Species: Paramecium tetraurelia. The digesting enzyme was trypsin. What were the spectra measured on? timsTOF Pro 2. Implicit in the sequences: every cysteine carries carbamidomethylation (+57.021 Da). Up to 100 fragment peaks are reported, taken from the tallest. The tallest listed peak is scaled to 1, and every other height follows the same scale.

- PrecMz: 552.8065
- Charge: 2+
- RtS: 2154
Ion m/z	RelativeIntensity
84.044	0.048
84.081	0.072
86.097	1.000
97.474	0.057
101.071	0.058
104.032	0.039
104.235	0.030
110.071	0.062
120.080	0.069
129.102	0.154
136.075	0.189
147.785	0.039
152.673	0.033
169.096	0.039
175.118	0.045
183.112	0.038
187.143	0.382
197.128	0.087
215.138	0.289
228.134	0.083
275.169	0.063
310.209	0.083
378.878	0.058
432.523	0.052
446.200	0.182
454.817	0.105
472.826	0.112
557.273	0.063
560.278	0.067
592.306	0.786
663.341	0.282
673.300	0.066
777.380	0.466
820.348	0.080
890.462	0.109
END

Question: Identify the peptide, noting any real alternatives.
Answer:
#1 LTINAPGYQK, probability 99%

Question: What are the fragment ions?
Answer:
  275.169 y2
  592.306 y5
  663.341 y6
  777.380 y7
  890.462 y8
  215.138 b2
  129.102 y1-H2O
  197.128 b2-H2O
  310.209 b3-H2O
  187.143 a2
  169.096 internal AP
  228.134 internal IN
  446.200 internal PGYQ
  84.044 immonium Q-NH3
  84.081 immonium K-NH3
  86.097 immonium L/I
  101.071 immonium Q
  136.075 immonium Y